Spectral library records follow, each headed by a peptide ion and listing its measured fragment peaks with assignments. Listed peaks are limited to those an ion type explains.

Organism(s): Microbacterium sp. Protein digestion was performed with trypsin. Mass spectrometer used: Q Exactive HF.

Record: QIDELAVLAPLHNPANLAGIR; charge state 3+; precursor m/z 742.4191
171.113	0.118 [internal AV]
175.119	0.156 [y1]
185.129	0.070 [internal LA]
185.165	0.031 [internal VL-CO]
213.159	0.077 [internal VL]
214.155	0.702 [a2]
217.083	0.035 [internal DE-CO]
224.139	0.108 [b2-H2O]
225.124	0.145 [b2-NH3]
242.150	0.163 [b2]
245.077	0.754 [internal DE]
251.152	0.030 [internal LH]
252.109	0.248 [internal HN]
284.197	0.273 [internal LAV]
339.166	0.098 [b3-H2O]
340.150	0.288 [b3-NH3]
345.223	0.080 [y3]
348.203	0.095 [internal PLH]
355.234	0.038 [internal AVLA]
358.161	0.275 [internal IDE]
416.262	0.070 [y4]
419.240	0.034 [internal APLH]
429.197	0.188 [internal DELA]
462.249	0.135 [internal PLHN]
468.209	0.117 [b4-H2O]
469.195	0.366 [b4-NH3]
486.221	0.110 [b4]
581.291	0.085 [b5-H2O]
582.277	0.134 [b5-NH3]
636.865	0.079 [y12^2]
643.391	0.043 [y6]
652.331	0.144 [b6-H2O]
653.320	0.205 [b6-NH3]
751.395	0.156 [b7-H2O]
811.480	1.000 [y8]
864.481	0.099 [b8-H2O]
925.522	0.484 [y9]
935.521	0.136 [b9-H2O]
1062.579	0.263 [y10]
1145.661	0.082 [b11-H2O]
1175.664	0.077 [y11]
1272.717	0.624 [y12]
1343.768	0.127 [y13]
1456.834	0.088 [y14]
P(correct): 0.99

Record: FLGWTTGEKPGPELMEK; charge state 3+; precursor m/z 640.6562
143.118	0.015 [internal LG-CO]
147.113	0.154 [y1]
159.076	0.041 [internal TG]
159.092	0.247 [immonium W]
171.113	0.015 [internal LG]
185.092	0.059 [internal TT-H2O]
203.102	0.048 [internal TT]
216.114	0.133 [internal GW-CO]
233.165	1.000 [a2]
244.108	0.185 [internal GW]
258.145	0.107 [y2-H2O]
261.160	0.260 [b2]
276.155	0.103 [y2]
315.166	0.014 [internal GEK]
318.180	0.097 [b3]
345.155	0.046 [internal GWT]
381.178	0.018 [internal PGPE]
389.165	0.026 [internal TTGE]
407.198	0.070 [y3]
416.214	0.017 [internal TGEK]
494.260	0.023 [internal PGPEL]
520.280	0.049 [y4]
625.304	0.015 [internal PGPELM]
746.376	0.024 [y6]
830.414	0.015 [y15^2]
882.432	0.021 [y8-H2O]
900.450	0.389 [y8]
1010.529	0.022 [y9-H2O]
1028.547	0.058 [y9]
1214.614	0.063 [y11]
1315.657	0.044 [y12]
P(correct): 0.99

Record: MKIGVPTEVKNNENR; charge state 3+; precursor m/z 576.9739
175.119	0.179 [y1]
254.151	0.103 [internal GVP]
260.142	0.693 [b2]
270.182	0.490 [internal IGV]
289.162	0.493 [y2]
310.140	0.151 [internal PTE-H2O]
328.153	0.362 [internal PTE]
355.215	0.162 [b3-H2O]
373.227	0.486 [b3]
398.274	0.142 [internal KIGV]
532.248	0.097 [y4]
600.802	0.151 [y10^2]
646.291	0.774 [y5]
774.384	0.610 [y6]
873.464	0.546 [y7]
1002.490	0.305 [y8]
1103.545	0.130 [y9]
1200.604	1.000 [y10]
P(correct): 0.99